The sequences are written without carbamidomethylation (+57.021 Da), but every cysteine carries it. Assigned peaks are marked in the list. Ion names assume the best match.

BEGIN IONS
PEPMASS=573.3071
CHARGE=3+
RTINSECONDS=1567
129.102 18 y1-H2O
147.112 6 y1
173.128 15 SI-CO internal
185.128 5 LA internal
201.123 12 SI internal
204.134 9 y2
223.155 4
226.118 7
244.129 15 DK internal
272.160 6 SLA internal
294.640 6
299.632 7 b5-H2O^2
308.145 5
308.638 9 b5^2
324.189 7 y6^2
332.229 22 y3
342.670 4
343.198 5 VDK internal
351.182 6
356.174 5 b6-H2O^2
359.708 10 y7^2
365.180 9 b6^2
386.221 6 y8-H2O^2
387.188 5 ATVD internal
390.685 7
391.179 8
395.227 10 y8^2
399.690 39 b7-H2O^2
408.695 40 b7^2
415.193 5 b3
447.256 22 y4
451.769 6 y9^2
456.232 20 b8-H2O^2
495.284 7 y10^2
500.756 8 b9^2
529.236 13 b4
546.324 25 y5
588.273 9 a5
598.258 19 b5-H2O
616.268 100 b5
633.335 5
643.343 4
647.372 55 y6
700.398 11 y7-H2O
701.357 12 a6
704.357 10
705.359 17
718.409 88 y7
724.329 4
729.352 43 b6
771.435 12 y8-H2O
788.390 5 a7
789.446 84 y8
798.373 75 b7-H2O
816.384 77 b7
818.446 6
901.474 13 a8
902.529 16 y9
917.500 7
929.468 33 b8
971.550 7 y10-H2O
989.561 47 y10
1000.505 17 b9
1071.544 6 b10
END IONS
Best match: REENSISLAATVDKGK
How sure: 99%
Calculated monoisotopic mass: 1716.9006 Da
Precursor mass error: -0.7 ppm
Explained intensity: 92%
Backbone bonds with an ion: 13 of 15
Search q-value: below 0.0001
Precursor neutral mass: 1716.899 Da
Stretches of unproven order: R1-E3

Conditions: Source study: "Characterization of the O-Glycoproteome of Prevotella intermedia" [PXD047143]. This sample is of Prevotella intermedia ATCC 25611 = DSM 20706 origin. Experimental condition: strain: ATCC 25611. Digest: trypsin. For these measurements the instrument was Orbitrap Fusion Lumos.